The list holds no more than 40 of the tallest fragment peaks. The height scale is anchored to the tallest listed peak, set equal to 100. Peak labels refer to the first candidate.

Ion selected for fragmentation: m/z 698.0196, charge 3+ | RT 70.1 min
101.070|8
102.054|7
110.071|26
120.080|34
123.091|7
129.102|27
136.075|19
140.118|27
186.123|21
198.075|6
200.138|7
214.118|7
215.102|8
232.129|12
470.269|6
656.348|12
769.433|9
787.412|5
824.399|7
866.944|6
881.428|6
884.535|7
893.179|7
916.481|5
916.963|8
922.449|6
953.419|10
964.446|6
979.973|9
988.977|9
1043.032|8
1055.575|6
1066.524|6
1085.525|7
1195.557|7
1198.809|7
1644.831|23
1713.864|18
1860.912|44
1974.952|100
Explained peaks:
232.13  y2 +NV
953.42  y8
1066.52  y9 +I
1195.56  y10 +E
214.12  b2 +NV
470.27  b4 +KQ
656.35  b5 +W
769.43  b6 +L
787.41  b12++
1644.83  b13 +A
1860.91  b15 +SE
1974.95  b16 +N
215.10  y2-NH3
1713.86  b14-H2O
922.45  b15-NH3++
186.12  a2
101.07  immonium Q
102.05  immonium E
136.08  immonium Y
Candidate sequences: {"NVKQWLQEIDRYASENV": 0.99}
Formula: C92H142N26O30
Mass error: -0.7 ppm
Matched intensity: 58%
Backbone bonds with an ion: 11 of 16
Stretches of unproven order: N1-V2, K3-Q4, D10-Y12, S14-E15

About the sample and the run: This sample is of Bos taurus origin. The peptides under study were measured in the absence of a protease digestion step.